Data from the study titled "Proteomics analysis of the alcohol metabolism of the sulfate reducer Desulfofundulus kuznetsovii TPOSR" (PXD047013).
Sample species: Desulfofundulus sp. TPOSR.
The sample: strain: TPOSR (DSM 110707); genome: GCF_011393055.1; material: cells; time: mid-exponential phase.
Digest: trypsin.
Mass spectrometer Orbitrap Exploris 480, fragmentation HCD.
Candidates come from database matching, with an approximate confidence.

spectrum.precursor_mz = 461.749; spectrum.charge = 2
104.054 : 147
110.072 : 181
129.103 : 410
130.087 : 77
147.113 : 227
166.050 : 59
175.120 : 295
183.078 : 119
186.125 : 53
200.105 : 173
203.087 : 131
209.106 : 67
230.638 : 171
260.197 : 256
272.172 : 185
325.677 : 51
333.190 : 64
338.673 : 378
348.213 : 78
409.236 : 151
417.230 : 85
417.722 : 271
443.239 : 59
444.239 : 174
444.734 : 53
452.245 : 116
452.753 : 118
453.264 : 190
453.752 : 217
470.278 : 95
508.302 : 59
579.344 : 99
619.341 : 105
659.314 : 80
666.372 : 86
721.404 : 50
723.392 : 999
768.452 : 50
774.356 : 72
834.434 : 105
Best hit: AQGSAVHPR, probability 99%
Elemental formula: C38H63N15O12; Theoretical neutral mass: 921.4781 Da; Bond coverage: 7 of 8; Protein: Putative adenylylsulfate reductase-associated electron transfer protein QmoB (SAMN02745219_03060, A0A1M6L585); Order not fixed by the main ion series: A1-Q2
Marked peaks: 723.392 (y7); 175.120 (y1); 417.722 (y8-NH3(2+)); 272.172 (y2); 110.072 (imm H); 200.105 (b2); 409.236 (y3); 183.078 (b2-NH3); 834.434 (y8-NH3); 579.344 (y5); 666.372 (y6); 417.230 (y8-H2O(2+)); 508.302 (y4)